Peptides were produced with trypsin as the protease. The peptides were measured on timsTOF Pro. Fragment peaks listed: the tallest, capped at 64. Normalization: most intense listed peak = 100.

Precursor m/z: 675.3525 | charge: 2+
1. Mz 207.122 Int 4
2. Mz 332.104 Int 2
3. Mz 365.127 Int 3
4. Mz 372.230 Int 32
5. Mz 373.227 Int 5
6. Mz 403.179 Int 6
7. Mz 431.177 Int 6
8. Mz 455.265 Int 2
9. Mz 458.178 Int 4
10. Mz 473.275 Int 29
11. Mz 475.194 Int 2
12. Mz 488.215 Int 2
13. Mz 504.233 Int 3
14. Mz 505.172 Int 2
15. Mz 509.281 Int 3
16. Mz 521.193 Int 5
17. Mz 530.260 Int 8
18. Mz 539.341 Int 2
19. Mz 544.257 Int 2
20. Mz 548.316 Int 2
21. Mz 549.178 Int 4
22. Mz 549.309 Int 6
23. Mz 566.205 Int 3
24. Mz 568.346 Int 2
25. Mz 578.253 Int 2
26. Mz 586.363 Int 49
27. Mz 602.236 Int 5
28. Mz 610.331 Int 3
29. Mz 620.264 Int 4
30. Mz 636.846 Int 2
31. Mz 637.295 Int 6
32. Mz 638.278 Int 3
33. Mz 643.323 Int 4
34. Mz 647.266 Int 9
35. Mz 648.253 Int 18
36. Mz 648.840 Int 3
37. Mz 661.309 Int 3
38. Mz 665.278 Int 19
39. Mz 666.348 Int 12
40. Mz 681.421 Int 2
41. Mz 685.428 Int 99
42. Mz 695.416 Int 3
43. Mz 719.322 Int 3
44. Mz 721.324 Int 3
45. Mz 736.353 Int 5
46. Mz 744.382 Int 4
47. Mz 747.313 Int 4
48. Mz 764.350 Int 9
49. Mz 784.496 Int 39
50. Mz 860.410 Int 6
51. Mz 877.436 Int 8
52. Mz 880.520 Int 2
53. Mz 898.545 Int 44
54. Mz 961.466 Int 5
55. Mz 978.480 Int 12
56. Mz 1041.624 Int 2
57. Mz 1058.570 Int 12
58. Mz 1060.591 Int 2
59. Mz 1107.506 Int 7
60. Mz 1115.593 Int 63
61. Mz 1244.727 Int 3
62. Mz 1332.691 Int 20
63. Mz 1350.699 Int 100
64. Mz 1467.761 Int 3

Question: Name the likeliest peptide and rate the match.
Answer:
#1 SFGC[Carbamidomethyl]NVVLTPGAK, probability 0.99

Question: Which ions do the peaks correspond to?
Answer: 685.428 = y7; 1115.593 = y11; 586.363 = y6; 898.545 = y9; 784.496 = y8; 372.230 = y4; 473.275 = y5; 665.278 = b6; 648.253 = b6-NH3; 666.348 = prec-H2O++; 978.480 = b9; 1058.570 = y10; 764.350 = b7; 647.266 = b6-H2O; 877.436 = b8; 431.177 = int. GC[Carbamidomethyl]NV; 860.410 = b8-NH3; 961.466 = b9-NH3; 736.353 = a7; 747.313 = b7-NH3; 549.178 = b5-NH3; 566.205 = b5; 568.346 = y6-H2O; 455.265 = y5-H2O; 332.104 = int. GC[Carbamidomethyl]N; 880.520 = y9-H2O

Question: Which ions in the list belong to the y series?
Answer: y4, y5, y6, y7, y8, y9, y10 and y11.

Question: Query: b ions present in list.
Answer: b5, b6, b7, b8 and b9.

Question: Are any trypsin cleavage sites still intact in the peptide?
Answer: None were missed.